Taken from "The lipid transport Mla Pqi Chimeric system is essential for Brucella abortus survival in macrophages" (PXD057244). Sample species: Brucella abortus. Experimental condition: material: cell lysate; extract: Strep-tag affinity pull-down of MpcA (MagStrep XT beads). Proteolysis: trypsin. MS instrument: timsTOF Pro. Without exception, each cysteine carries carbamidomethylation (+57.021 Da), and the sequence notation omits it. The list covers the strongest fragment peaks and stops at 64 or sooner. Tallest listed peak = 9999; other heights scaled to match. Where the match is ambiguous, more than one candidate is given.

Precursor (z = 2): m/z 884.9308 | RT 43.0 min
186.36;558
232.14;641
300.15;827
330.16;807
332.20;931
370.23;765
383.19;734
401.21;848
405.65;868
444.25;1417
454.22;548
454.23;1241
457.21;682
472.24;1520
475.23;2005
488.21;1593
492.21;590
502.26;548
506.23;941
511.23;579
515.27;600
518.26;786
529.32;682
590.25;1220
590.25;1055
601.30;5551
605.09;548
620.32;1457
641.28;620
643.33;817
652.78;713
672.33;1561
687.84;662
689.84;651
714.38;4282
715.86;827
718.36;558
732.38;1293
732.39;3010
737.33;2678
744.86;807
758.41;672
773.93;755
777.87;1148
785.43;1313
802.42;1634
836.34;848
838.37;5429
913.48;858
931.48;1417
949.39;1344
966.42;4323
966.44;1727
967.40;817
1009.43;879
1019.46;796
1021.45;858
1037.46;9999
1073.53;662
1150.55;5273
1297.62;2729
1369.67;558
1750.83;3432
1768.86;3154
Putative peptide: TIADAFLAQTFDENGR, probability 99%
Chemical formula: C77H117N21O27; Theoretical neutral mass: 1767.8428 Da; Error: +2.4 ppm; Share of listed intensity explained: 65%; Bond coverage: 11 of 15; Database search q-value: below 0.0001; Species: Brucella abortus
Annotation: 232.14 y2, 475.23 y4, 590.25 y5, 737.33 y6, 838.37 y7, 966.42 y8, 1037.46 y9, 1150.55 y10, 1297.62 y11, 777.87 y14++, 401.21 b4, 472.24 b5, 732.39 b7, 931.48 b9, 457.21 y4-H2O, 949.39 y8-NH3, 1019.46 y9-H2O, 383.19 b4-H2O, 454.23 b5-H2O, 601.30 b6-H2O, 714.38 b7-H2O, 785.43 b8-H2O, 913.48 b9-H2O, 444.25 a5, 1768.86 p, 332.20 internal AFL, 492.21 internal QTFD